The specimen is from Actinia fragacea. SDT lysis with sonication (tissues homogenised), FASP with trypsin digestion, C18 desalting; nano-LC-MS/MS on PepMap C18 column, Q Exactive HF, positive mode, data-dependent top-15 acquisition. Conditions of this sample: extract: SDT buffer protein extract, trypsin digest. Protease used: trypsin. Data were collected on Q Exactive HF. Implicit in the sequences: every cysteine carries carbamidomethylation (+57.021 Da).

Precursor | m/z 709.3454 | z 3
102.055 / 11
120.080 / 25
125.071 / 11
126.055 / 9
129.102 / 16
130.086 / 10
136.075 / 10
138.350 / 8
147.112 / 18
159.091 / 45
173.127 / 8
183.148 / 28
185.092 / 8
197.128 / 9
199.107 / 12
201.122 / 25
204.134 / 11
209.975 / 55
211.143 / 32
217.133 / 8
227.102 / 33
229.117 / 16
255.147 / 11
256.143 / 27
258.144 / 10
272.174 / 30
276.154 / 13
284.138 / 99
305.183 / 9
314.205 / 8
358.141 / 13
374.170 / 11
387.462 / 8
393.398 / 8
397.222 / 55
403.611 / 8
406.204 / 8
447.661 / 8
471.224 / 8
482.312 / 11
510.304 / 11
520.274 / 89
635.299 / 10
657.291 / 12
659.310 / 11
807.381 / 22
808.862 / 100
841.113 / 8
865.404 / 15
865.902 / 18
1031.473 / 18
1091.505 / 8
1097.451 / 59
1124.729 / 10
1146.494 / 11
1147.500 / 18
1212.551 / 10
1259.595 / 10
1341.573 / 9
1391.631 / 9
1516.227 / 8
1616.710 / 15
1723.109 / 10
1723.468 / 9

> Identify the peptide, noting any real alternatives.
1. LPWIPEMIDSHATDPFEK, high, 99%

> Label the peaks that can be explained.
mz,ion
147.112,y1
276.154,y2
520.274,y4
635.299,y5
807.381,y7
1031.473,y9
1146.494,y10
1259.595,y11
1616.710,y14
808.862,y14++
865.404,y15++
211.143,b2
397.222,b3
510.304,b4
129.102,y1-H2O
130.086,y1-NH3
258.144,y2-H2O
183.148,a2
482.312,a4
199.107,int PE-CO
201.122,int ID-CO
227.102,int PE
229.117,int ID
256.143,int PW-CO
284.138,int PW
358.141,int PEM
374.170,int EMI
471.224,int IPEM
102.055,E immonium
120.080,F immonium
159.091,W immonium
865.902,y15++ 13C

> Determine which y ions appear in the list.
y1, y2, y4, y5, y7, y9, y10, y11, y14 and y15.

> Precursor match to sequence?
The theoretical value, m/z 709.3470, yields a relative error of -2.2 ppm.

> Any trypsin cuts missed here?
None.